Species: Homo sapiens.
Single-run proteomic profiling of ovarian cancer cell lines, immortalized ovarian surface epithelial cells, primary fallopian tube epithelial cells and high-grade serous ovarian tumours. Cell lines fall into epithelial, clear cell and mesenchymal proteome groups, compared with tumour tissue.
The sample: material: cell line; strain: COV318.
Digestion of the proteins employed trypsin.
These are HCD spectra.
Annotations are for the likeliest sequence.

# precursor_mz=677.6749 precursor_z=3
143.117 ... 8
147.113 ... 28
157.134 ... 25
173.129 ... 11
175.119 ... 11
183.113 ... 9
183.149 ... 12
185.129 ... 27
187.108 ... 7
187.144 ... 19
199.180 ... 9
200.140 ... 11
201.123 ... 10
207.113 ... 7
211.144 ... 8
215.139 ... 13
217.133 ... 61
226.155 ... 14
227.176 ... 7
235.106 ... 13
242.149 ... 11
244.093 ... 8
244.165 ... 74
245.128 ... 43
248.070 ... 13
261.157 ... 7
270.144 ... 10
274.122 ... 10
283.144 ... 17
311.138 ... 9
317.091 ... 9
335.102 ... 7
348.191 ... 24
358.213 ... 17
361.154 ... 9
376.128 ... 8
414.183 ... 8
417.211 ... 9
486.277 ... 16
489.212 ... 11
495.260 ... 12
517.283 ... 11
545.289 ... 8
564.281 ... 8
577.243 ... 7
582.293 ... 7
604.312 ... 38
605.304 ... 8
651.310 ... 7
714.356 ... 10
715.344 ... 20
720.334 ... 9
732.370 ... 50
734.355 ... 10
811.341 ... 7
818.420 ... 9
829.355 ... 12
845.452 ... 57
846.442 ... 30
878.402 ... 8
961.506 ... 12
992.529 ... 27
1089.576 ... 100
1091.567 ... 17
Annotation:
mz,ion
147.113,y1+
157.134,a2+
183.149,int. IP-CO
185.129,b2+
207.113,int. AY-CO
211.144,int. IP
217.133,int. PF-CO
226.155,y2-H2O+
235.106,int. AY
242.149,int. LQ
244.165,y2+
245.128,int. PF
248.070,int. SC(+57.02)
261.157,int. FL
274.122,int. C(+57.02)I
283.144,int. YF-CO
311.138,int. YF
317.091,int. SSC(+57.02)-H2O
335.102,int. SSC(+57.02)
348.191,b3+
358.213,int. IPF
361.154,int. SC(+57.02)I
376.128,int. QSC(+57.02)
489.212,int. LQSC(+57.02)
495.260,b4+
517.283,y4+
545.289,y9++
564.281,b5-H2O+
582.293,b5+
604.312,y5+
651.310,b6-H2O+
714.356,y6-H2O+
715.344,y6-NH3+
732.370,y6+
811.341,b7-H2O+
829.355,b7+
845.452,y7+
992.529,y8+
1089.576,y9+
Interpretation: LAYFSSC(+57.02)IPFLQSC(+57.02)LPK (99%)
Error: +1.1 ppm; Share of listed intensity explained: 75%; Protein match: Deubiquitinase DESI2 (DESI2, Q9BSY9); Protein positions: 131-147; Taxon: Homo sapiens; Residues whose order the peaks leave open: L1-A2, S6-C7, C14-L15